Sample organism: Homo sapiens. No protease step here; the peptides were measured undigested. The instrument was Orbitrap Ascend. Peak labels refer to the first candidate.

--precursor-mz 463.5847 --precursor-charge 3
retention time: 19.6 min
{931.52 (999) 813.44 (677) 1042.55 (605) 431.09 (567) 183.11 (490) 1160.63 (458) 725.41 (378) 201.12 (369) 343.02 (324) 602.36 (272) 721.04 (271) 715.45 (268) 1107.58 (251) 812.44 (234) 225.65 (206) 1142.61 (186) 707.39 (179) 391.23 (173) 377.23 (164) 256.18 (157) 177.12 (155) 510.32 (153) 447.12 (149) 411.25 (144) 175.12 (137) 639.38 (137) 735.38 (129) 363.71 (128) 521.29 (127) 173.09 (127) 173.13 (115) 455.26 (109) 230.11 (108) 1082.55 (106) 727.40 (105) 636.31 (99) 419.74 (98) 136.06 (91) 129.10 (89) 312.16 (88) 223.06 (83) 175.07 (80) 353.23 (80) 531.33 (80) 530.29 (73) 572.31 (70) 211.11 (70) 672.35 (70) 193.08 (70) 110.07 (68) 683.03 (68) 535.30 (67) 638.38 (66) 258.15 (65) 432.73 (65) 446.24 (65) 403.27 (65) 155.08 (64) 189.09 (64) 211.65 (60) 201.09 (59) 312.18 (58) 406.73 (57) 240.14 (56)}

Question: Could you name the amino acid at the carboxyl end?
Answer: Lysine, symbol K.

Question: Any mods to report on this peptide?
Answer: No, none.

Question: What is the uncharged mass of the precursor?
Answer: 1387.732 Da, found by subtracting 1.00728 from the m/z and multiplying the difference by 3.

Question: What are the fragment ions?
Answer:
- y3, 403.27
- y4, 531.33
- y5, 602.36
- y6, 715.45
- y8, 931.52
- y9²⁺, 530.29
- y10, 1160.63
- y1-H2O, 129.10
- y2-NH3, 258.15
- y9-NH3, 1042.55
- y9-H2O²⁺, 521.29
- y10-H2O, 1142.61
- y10-NH3²⁺, 572.31
- b2-H2O, 211.11
- b3-H2O, 312.16
- a2, 201.12

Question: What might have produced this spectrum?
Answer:
- EVTQSEIAQKQK [near certain]
Likely also present: ISSGAVVHR/2 at m/z 463.27, with y1 175.12, y2 312.18, y3 411.25, y4 510.32, y6 638.38, y7 725.41, y8 812.44